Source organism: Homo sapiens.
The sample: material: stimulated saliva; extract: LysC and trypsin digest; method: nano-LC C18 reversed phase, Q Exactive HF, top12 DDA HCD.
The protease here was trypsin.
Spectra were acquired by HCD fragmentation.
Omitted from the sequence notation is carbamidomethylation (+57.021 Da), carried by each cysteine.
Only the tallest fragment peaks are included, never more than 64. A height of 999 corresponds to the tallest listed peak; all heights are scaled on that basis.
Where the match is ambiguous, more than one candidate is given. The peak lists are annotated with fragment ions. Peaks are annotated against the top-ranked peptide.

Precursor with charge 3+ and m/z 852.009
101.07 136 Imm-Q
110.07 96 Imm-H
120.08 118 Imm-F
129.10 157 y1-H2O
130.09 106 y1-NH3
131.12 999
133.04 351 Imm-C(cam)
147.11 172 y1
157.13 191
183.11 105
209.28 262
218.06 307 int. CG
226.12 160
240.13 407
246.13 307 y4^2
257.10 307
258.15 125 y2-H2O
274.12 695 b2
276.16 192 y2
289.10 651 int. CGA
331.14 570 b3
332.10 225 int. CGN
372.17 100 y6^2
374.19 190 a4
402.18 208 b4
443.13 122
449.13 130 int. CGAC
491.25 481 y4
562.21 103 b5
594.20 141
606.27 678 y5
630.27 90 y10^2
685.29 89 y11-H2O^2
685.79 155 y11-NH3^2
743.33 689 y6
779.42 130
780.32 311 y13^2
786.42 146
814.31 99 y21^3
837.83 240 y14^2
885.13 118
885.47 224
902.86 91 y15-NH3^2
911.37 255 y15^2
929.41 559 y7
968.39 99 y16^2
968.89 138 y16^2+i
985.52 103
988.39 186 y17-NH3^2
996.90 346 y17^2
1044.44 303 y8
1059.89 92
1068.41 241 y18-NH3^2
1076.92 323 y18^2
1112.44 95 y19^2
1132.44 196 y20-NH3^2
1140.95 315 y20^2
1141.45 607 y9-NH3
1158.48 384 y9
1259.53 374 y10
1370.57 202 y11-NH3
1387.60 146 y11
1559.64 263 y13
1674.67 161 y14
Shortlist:
* LCGACGNFDGDQTNDWHDSQEK, confident
Modifications: only the fixed ones
Monoisotopic mass: 2552.9921 Da
Species: Homo sapiens